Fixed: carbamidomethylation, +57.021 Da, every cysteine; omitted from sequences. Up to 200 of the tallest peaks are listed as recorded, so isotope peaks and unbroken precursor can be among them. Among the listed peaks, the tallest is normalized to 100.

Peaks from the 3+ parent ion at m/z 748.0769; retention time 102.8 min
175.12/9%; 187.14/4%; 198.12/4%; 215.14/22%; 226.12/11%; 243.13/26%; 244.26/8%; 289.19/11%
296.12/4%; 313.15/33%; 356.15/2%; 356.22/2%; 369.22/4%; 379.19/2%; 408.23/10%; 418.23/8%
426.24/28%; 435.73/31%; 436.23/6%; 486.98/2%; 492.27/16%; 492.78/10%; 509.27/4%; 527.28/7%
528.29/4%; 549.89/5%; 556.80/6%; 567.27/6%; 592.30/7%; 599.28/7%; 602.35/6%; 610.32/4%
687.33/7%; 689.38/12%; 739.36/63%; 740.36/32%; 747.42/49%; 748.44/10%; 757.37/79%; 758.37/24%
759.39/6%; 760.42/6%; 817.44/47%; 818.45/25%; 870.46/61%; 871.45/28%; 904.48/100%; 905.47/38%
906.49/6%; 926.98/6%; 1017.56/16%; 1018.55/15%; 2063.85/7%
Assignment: [Delta:H(2)C(2)]-QASITTELIEIISGASALEAAK
Reliability: 90%
Other candidates: nothing close
Monoisotopic mass: 2241.2104 Da | Precursor error: -0.7 ppm | Intensity explained: 73% | Cleavages seen: 14 of 21 | Stretches of unproven order: Q1-A2, T6-E7, I9-I11, A17-L18, A20-K22
Peak identities: internal IT-CO = 187.14, a2 = 198.12, internal IT = 215.14, b2 = 226.12, internal EL = 243.13, y3 = 289.19, b3-NH3 = 296.12, b3 = 313.15, internal ELI = 356.22, b4-H2O = 408.23, y4 = 418.23, b4 = 426.24, y11(2+) = 509.27, b5 = 527.28, y6 = 602.35, b6-H2O = 610.32, y7 = 689.38, b7-H2O = 739.36, b7-H2O 13C = 740.36, b7 = 757.37, b7 13C = 758.37, y8 = 760.42, y9 = 817.44, y9 13C = 818.45, b8 = 870.46, y10 = 904.48, y10 13C = 905.47, y11 = 1017.56

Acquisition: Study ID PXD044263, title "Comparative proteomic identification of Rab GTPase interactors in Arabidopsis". The sample analysed here came from Arabidopsis thaliana. Sample details: strain: Col-0; material: roots; treatment: naphthyl acetic acid; dose: 5 µM; time: 3 days after treatment (17 days growth); medium: 0.3x Murashige and Skoog, 1% sucrose, liquid; extract: anti-GFP co-immunoprecipitation of crosslinked microsomes. The digesting enzyme was trypsin. Instrument of acquisition: Q Exactive.